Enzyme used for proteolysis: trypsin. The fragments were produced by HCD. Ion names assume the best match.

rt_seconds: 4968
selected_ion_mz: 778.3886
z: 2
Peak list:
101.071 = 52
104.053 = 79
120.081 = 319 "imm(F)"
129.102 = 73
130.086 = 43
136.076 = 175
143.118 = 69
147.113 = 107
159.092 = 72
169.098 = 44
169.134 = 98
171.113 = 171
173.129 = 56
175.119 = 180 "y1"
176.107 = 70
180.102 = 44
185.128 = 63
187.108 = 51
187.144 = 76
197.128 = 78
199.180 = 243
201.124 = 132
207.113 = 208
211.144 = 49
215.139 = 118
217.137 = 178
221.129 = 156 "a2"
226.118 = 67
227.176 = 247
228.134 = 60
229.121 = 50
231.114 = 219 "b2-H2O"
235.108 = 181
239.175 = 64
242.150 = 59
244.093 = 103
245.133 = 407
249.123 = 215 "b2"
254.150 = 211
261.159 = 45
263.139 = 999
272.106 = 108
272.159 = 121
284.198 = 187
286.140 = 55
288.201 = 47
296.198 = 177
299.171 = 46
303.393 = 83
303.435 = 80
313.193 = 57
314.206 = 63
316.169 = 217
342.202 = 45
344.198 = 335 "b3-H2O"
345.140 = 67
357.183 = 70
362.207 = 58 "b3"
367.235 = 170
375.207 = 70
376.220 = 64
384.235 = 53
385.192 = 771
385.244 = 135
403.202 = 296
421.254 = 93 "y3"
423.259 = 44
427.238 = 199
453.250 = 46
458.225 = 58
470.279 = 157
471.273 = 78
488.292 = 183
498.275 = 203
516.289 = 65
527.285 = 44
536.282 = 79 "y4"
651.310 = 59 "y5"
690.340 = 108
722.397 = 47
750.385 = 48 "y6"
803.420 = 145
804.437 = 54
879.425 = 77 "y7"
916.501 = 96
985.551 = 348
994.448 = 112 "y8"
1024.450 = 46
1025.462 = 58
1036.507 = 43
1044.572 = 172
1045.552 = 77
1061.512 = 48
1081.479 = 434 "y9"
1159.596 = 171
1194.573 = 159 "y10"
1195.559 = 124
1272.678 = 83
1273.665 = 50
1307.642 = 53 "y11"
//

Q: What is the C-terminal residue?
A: Arginine (R).

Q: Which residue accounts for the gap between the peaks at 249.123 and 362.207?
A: Here the gap is 113.084, a match for leucine or isoleucine (L/I) with its residue mass of 113.084.

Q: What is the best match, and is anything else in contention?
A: FTIISDEVDDFVR (confidence 0.99)

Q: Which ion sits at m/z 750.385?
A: The peak at m/z 750.385 is the ion y6, which here means the last 6 residues (VDDFVR), charge 1+.

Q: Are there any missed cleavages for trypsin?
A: Zero missed sites.